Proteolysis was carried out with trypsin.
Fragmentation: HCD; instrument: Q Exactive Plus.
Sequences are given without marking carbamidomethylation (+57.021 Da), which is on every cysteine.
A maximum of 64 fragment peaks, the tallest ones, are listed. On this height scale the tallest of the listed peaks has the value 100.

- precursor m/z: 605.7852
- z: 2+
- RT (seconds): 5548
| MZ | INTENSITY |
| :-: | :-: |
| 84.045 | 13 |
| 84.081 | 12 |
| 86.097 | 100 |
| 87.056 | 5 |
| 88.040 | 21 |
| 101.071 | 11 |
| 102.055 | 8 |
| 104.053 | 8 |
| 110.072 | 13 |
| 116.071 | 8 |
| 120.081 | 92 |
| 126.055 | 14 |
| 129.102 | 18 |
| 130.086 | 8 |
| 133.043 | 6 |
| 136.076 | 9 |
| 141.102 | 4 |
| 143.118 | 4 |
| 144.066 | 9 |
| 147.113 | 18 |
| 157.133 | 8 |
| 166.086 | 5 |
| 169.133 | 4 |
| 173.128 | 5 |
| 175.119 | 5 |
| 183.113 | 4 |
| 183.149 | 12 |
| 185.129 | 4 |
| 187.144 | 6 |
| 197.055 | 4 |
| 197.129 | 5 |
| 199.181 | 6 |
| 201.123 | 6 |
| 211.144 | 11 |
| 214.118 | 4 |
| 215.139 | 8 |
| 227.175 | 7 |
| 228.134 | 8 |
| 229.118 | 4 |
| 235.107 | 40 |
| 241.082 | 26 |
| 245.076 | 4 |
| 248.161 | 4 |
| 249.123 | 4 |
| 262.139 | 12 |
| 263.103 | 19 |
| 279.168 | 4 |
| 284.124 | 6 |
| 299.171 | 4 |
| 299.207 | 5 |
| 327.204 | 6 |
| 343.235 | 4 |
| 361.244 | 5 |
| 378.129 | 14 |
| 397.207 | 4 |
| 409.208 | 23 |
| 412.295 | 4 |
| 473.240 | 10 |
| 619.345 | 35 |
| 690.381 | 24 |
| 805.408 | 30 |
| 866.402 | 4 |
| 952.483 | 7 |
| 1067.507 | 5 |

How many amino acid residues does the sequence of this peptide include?
Residue count: 10.

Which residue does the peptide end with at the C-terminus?
Lysine [K].

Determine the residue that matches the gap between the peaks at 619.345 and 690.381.
Here the gap is 71.036, a match for alanine (A) with its residue mass of 71.037.

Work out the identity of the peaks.
immonium K-NH3 at 84.081 | immonium L/I at 86.097 | immonium D at 88.040 | a1 at 116.071 | immonium F at 120.081 | y1-H2O at 129.102 | y1-NH3 at 130.086 | b1 at 144.066 | y1 at 147.113 | internal PI-CO at 183.149 | internal PI at 211.144 | internal DF-CO at 235.107 | b2-H2O at 241.082 | y2 at 262.139 | internal DF at 263.103 | internal DAP at 284.124 | internal DFD at 378.129 | internal DAPI at 397.207 | y3 at 409.208 | internal PIFD at 473.240 | y5 at 619.345 | y6 at 690.381 | y7 at 805.408 | y8 at 952.483 | y9 at 1067.507

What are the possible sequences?
1) [Acetyl]-TDFDAPIFDK: 99%

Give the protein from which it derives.
Qa-SNARE 3 (GL50803_0096994, E2RTW9, Giardia intestinalis), residues 2 to 11.

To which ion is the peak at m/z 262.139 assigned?
The ion observed at m/z 262.139 is y2. It represents the last 2 residues (DK), charge 1+.